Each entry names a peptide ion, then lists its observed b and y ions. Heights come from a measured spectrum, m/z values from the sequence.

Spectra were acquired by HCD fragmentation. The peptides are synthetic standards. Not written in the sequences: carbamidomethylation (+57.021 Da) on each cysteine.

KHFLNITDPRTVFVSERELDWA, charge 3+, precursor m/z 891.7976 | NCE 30
(266.16,34)(b2) (276.13,6)(y2)
(413.23,22)(b3) (526.31,16)(b4)
(633.29,5)(y5) (640.36,5)(b5)
(753.44,18)(b6) (789.39,8)(y6)
(852.94,999)(y14²⁺) (969.52,177)(b8)
(1074.54,22)(y18²⁺) (1131.08,31)(y19²⁺)
(1204.62,55)(y20²⁺) (1273.15,8)(y21²⁺)

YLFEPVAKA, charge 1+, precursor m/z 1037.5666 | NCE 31
(218.15,152)(y2) (277.15,412)(b2)
(289.19,211)(y3) (424.22,236)(b3)
(485.31,999)(y5) (553.27,338)(b4)
(614.35,117)(y6) (650.32,82)(b5)
(761.42,96)(y7) (820.42,130)(b7)

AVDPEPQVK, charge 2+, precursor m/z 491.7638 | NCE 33
(147.11,34)(y1) (171.11,386)(b2)
(236.15,3)(y4²⁺) (246.18,55)(y2)
(286.14,145)(b3) (349.20,277)(y6²⁺)
(374.24,20)(y3) (406.71,44)(y7²⁺)
(471.29,999)(y4) (600.34,101)(y5)
(697.39,770)(y6) (812.41,348)(y7)
(911.48,9)(y8)

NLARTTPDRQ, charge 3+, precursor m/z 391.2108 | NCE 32
(147.08,137)(y1) (228.13,49)(b2)
(228.14,49)(b4²⁺) (258.13,409)(y4²⁺)
(303.18,439)(y2) (418.20,624)(y3)
(437.23,63)(y7²⁺) (472.75,889)(y8²⁺)
(515.26,999)(y4) (529.29,227)(y9²⁺)
(616.30,29)(y5) (717.35,71)(y6)

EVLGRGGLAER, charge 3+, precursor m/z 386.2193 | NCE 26
(175.12,38)(y1) (188.10,12)(y3²⁺)
(229.12,20)(b2) (244.65,5)(y4²⁺)
(273.16,1)(y5²⁺) (304.16,26)(y2)
(342.20,1)(b3) (375.20,105)(y3)
(379.72,24)(y7²⁺) (399.22,7)(b4)
(408.23,999)(y8²⁺) (464.77,836)(y9²⁺)
(488.28,14)(y4) (514.30,36)(y10²⁺)
(545.30,6)(y5) (602.33,19)(y6)
(669.37,1)(b7) (853.49,1)(b9)

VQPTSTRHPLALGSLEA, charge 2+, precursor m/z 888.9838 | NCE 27
(219.10,10)(y2) (228.13,297)(b2)
(332.18,19)(y3) (419.21,7)(y4)
(426.23,7)(b4) (476.24,30)(y5)
(559.31,6)(b10²⁺) (589.32,74)(y6)
(594.83,81)(b11²⁺) (651.37,176)(b12²⁺)
(660.36,50)(y7) (676.37,9)(y13²⁺)
(679.88,93)(b13²⁺) (723.40,152)(b14²⁺)
(770.42,66)(b7) (773.44,9)(y8)
(775.42,999)(y15²⁺) (779.94,166)(b15²⁺)
(839.45,35)(y16²⁺) (844.46,470)(b16²⁺)
(870.49,145)(y9) (907.47,206)(b8)
(1007.55,33)(y10) (1117.61,84)(b10)
(1163.65,14)(y11) (1188.65,77)(b11)
(1264.70,18)(y12) (1301.73,53)(b12)
(1351.73,23)(y13) (1358.75,8)(b13)
(1452.78,10)(y14) (1549.83,260)(y15)

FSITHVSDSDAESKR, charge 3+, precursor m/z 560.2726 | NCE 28
(175.12,94)(y1) (235.11,420)(b2)
(295.67,137)(y5²⁺) (390.25,72)(y3)
(396.70,92)(y7²⁺) (449.24,999)(b4)
(497.73,83)(y9²⁺) (519.29,81)(y4)
(545.25,34)(b10²⁺) (547.26,94)(y10²⁺)
(586.30,57)(b5) (590.33,83)(y5)
(615.79,279)(y11²⁺) (666.31,325)(y12²⁺)
(722.85,234)(y13²⁺) (766.37,346)(y14²⁺)
(792.38,68)(y7) (887.43,40)(b8)
(907.41,49)(y8) (994.44,57)(y9)
(1089.48,59)(b10) (1093.51,58)(y10)

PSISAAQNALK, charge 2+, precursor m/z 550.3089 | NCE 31
(147.11,138)(y1) (185.09,769)(b2)
(260.20,81)(y2) (298.18,177)(b3)
(331.23,46)(y3) (358.21,7)(y7²⁺)
(385.21,149)(b4) (401.72,7)(y8²⁺)
(445.28,89)(y4) (456.25,49)(b5)
(458.27,25)(y9²⁺) (527.28,27)(b6)
(573.34,100)(y5) (644.37,300)(y6)
(655.34,37)(b7) (715.41,331)(y7)
(769.38,39)(b8) (802.44,999)(y8)
(840.42,45)(b9) (915.53,447)(y9)
(953.51,14)(b10) (1002.56,524)(y10)

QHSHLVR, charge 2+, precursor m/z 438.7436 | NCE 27
(175.12,317)(y1) (266.12,90)(b2)
(274.19,168)(y2) (306.18,29)(y5²⁺)
(374.71,240)(y6²⁺) (387.27,236)(y3)
(524.33,322)(y4) (611.36,999)(y5)

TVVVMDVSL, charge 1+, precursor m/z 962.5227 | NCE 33
(201.12,601)(b2) (219.13,57)(y2)
(300.19,999)(b3) (318.20,19)(y3)
(399.26,297)(b4) (530.30,28)(b5)
(645.33,105)(b6)

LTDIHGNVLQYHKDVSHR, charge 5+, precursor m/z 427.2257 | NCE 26
(156.59,29)(y2²⁺) (175.12,182)(y1)
(200.11,42)(y3²⁺) (215.14,111)(b2)
(249.64,78)(y4²⁺) (290.66,10)(b5²⁺)
(293.49,26)(y7³⁺) (307.16,5)(y5²⁺)
(312.18,90)(y2) (330.17,28)(b3)
(347.85,44)(y8³⁺) (371.20,88)(y6²⁺)
(376.19,20)(b7²⁺) (390.53,22)(y9³⁺)
(399.21,255)(y3) (425.72,37)(b8²⁺)
(428.23,110)(y10³⁺) (439.73,447)(y7²⁺)
(461.25,38)(y11³⁺) (498.28,221)(y4)
(507.27,11)(b13³⁺) (518.27,99)(y13³⁺)
(521.26,751)(y8²⁺) (563.96,720)(y14³⁺)
(585.29,999)(y9²⁺) (601.65,290)(y15³⁺)
(613.31,300)(y5) (639.99,496)(y16³⁺)
(641.84,706)(y10²⁺) (653.33,32)(b17³⁺)
(691.37,97)(y11²⁺) (696.36,9)(b12²⁺)
(741.40,279)(y6) (748.39,47)(y12²⁺)
(751.37,27)(b7) (776.90,270)(y13²⁺)
(845.43,27)(y14²⁺) (850.44,99)(b8)
(878.46,122)(y7) (1041.52,44)(y8)

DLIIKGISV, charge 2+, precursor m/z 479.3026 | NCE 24
(118.09,151)(y1) (205.12,247)(y2)
(229.12,727)(b2) (318.20,3)(y3)
(342.20,280)(b3) (365.25,205)(y7²⁺)
(375.22,20)(y4) (421.79,20)(y8²⁺)
(455.29,56)(b4) (503.32,232)(y5)
(616.40,999)(y6) (640.40,40)(b6)
(729.49,986)(y7) (753.49,181)(b7)
(840.52,143)(b8)